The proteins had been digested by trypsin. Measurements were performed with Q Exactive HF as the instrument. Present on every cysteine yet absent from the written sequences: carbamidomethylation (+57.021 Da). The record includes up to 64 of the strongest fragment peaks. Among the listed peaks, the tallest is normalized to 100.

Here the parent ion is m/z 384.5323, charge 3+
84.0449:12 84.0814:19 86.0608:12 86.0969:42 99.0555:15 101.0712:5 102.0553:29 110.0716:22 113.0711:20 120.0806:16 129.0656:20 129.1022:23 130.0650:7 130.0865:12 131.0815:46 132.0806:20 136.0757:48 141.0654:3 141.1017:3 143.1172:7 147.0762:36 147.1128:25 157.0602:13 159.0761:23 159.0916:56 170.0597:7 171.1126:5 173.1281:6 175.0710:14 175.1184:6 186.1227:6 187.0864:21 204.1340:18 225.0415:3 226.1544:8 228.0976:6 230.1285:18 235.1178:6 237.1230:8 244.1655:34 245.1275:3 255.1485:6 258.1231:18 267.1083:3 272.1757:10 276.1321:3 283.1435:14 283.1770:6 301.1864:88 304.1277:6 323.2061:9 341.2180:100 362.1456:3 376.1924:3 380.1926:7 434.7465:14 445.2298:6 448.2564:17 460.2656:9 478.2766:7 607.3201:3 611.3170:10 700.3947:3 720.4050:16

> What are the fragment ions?
* 147.1128 = y1+ +K
* 244.1655 = y2+ +P
* 341.2180 = y3+ +P
* 171.1126 = y3++
* 478.2766 = y4+ +H
* 607.3201 = y5+ +E
* 720.4050 = y6+ +L
* 175.0710 = b2+ +SS
* 129.1022 = y1-H2O+
* 130.0865 = y1-NH3+
* 226.1544 = y2-H2O+
* 323.2061 = y3-H2O+
* 460.2656 = y4-H2O+
* 445.2298 = y7-NH3++
* 157.0602 = b2-H2O+
* 228.0976 = b3-H2O+
* 147.0762 = a2+
* 380.1926 = int LEH
* 84.0449 = imm. E-H2O
* 84.0814 = imm. K-NH3
* 86.0969 = imm. L/I
* 102.0553 = imm. E
* 110.0716 = imm. H
* 159.0916 = imm. W

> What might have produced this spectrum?
SSAWLEHPPK
Confidence: 99%